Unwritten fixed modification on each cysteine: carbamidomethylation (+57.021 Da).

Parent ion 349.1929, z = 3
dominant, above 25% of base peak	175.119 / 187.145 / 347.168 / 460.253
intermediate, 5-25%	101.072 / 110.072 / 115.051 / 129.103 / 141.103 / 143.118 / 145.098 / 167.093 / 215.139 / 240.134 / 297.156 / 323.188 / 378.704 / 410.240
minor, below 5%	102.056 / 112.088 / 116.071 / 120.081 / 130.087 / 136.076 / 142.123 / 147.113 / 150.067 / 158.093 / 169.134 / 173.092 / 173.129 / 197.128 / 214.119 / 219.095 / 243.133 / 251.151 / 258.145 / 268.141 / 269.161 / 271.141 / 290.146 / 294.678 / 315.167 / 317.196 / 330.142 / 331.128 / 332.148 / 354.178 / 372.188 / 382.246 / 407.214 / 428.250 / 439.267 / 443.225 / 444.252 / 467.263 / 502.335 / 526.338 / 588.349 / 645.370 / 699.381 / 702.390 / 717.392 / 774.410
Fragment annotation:
175.119  y1
290.146  y2
347.168  y3
460.253  y4
702.390  y5
215.139  b2
158.093  y1-NH3
330.142  y3-NH3
443.225  y4-NH3
407.214  y6-H2O²⁺
197.128  b2-H2O
187.145  a2
243.133  internal LE
354.178  internal EK(gg)-H2O
372.188  internal EK(gg)
102.056  imm(E)
112.088  imm(R-NH3)
First choice: TLEK(gg)LGDR 0.99
Mods: a diglycine remnant of ubiquitin on K4
Elemental formula: C43H76N14O16
Calculated mass: 1044.5564 Da
Precursor error: +0.5 ppm
From protein: Sterol regulatory element-binding protein 1 (SREBF1, P36956)
Location: 1118-1125
Species: Homo sapiens
Neutral mass: 1044.557 Da
Order not fixed by the main ion series: T1-L2

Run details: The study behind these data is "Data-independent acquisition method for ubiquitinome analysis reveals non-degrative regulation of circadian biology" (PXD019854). The sample originates from Homo sapiens. Sample details: strain: U2OS; material: cells; treatment: MG132 (proteasome inhibitor); dose: 10 µM; time: 4 h; medium: DMEM with 10% fetal bovine serum; extract: diGly (K-ε-GG) antibody enrichment; fraction: pool P2. Proteolysis: trypsin. Acquisition: HCD on Q Exactive.